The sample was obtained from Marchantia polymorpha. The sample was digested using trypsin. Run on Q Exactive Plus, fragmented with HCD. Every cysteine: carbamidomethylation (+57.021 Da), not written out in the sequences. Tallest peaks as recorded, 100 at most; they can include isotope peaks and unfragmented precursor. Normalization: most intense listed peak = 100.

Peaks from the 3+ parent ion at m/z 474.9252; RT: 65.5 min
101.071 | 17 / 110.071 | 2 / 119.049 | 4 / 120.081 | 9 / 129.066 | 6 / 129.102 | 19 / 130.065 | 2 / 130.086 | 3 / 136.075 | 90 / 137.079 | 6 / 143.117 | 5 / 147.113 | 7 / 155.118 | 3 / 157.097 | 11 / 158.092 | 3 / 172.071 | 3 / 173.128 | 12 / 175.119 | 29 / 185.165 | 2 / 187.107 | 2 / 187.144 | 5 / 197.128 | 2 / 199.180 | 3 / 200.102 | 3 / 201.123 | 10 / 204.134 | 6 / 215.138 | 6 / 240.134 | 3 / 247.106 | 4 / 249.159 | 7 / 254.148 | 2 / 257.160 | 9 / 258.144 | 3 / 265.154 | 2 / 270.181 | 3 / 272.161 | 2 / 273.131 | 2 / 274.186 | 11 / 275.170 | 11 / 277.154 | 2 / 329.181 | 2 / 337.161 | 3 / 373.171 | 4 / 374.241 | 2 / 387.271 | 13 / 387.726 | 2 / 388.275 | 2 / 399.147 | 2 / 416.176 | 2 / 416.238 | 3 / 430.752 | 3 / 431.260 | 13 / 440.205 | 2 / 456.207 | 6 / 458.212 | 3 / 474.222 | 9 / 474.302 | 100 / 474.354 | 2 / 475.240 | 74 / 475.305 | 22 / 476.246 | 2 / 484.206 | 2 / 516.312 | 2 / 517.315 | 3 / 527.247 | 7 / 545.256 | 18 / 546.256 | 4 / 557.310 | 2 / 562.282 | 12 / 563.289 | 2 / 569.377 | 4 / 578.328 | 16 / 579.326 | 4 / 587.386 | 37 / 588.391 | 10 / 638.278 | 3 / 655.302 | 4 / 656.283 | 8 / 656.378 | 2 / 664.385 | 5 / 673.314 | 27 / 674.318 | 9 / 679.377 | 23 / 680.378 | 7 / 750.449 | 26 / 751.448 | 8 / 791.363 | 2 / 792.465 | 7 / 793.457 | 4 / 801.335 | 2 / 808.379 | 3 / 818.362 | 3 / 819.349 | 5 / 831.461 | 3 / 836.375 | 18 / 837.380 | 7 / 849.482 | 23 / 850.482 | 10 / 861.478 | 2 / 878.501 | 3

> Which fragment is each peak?
175.119 y1 +R, 274.186 y2 +V, 387.271 y3 +L, 587.386 y5 +LS, 750.449 y6 +Y, 878.501 y7 +Q, 258.144 b2 +KE, 373.171 b3 +D, 545.256 b5 +TA, 273.131 b5^2, 673.314 b6 +Q, 337.161 b6^2, 836.375 b7 +Y, 158.092 y1-NH3, 257.160 y2-NH3, 569.377 y5-H2O, 861.478 y7-NH3, 430.752 y7-H2O^2, 240.134 b2-H2O, 456.207 b4-H2O, 527.247 b5-H2O, 655.302 b6-H2O, 656.283 b6-NH3, 818.362 b7-H2O, 819.349 b7-NH3, 808.379 a7, 173.128 int(LS-CO), 200.102 int(AQ), 201.123 int(LS), 249.159 int(YL-CO), 277.154 int(YL), 416.176 int(DTAQ), 476.246 int(AQYL), 101.071 imm Q, 136.075 imm Y, 137.079 imm Y+i, 388.275 y3+i, 546.256 b5+i, 588.391 y5+i, 674.318 b6+i, 751.448 y6+i, 837.380 b7+i

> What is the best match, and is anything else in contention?
1. KEDTAQYLSLVR | 0.99
Probable co-eluting peptide: VGLTFGVAGK, 2+, precursor 474.78. Ions: 147.113 y1, 157.097 b2, 204.134 y2, 270.181 b3, 275.170 y3, 374.241 y4, 431.260 y5, 578.328 y6, 679.377 y7, 792.465 y8, 849.482 y9